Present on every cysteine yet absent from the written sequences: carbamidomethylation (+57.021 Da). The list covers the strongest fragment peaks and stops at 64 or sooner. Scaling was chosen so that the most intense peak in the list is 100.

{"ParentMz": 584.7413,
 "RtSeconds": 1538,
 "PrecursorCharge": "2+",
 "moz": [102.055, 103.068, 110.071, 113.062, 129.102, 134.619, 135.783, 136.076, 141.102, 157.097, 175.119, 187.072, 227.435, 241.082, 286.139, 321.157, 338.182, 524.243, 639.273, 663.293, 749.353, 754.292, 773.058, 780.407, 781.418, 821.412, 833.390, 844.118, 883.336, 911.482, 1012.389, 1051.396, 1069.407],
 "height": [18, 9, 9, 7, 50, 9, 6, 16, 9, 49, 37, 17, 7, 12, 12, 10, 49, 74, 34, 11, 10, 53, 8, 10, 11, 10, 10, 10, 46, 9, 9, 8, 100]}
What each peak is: 102.06 [imm(E)]; 129.10 [a2]; 136.08 [imm(Y)]; 157.10 [b2]; 175.12 [y1]; 187.07 [internal-GE]; 286.14 [b3]; 321.16 [y2-17]; 338.18 [y2]; 524.24 [y4]; 639.27 [y5]; 754.29 [y6]; 883.34 [y7]; 1012.39 [y8]; 1051.40 [y9-18]; 1069.41 [y9]
Best hit: VGEEDDGEYR (99%)
Calculated mass: 1167.4680 Da | Intensity explained: 79% | Backbone bonds with an ion: 8 of 9 | Protein match: Neural cell adhesion molecule L1 (L1CAM, P32004) | Protein positions: 302-311 | Protein's organism: Homo sapiens | Observed mass: 1167.468 Da

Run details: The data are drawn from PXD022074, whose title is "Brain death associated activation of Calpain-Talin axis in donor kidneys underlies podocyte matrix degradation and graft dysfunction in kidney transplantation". Sample species: Homo sapiens. The sample: run type: fraction series; material: kidney cortex biopsy, pooled; fraction: gel slice 04. The digesting enzyme was trypsin. The experiment used Q Exactive HF as its mass spectrometer.